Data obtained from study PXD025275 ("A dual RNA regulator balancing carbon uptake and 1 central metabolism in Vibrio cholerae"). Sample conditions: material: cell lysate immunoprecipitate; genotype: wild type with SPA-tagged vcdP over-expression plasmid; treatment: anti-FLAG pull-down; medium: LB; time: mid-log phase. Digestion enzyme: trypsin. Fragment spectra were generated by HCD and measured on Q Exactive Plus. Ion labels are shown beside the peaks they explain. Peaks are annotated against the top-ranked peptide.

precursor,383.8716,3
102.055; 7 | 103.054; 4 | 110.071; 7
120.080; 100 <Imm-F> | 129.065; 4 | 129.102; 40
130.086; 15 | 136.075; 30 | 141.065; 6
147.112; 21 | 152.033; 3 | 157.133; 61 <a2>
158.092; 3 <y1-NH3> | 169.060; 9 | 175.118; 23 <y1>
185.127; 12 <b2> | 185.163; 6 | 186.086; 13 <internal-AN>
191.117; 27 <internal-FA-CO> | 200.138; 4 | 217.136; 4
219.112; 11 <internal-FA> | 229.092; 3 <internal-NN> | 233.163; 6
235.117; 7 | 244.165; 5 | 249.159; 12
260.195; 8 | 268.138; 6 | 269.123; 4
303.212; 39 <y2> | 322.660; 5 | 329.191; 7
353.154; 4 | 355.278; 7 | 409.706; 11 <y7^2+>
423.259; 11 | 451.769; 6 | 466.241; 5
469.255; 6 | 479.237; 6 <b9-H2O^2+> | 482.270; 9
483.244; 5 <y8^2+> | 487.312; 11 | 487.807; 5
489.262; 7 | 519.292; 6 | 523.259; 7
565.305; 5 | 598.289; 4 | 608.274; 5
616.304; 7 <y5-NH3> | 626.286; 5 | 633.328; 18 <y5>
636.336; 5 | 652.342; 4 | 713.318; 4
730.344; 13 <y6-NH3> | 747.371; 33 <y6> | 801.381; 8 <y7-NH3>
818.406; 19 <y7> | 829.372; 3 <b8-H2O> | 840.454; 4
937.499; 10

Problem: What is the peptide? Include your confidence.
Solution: ALFANNTDKR [99%]

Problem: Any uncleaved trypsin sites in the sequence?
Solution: After K9; 1 in total.

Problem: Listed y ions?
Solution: y1, y2, y5, y6, y7 and y8.

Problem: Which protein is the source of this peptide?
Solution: NADP-dependent malic enzyme (VC_2681, Q9KNQ0), residues 247 to 256.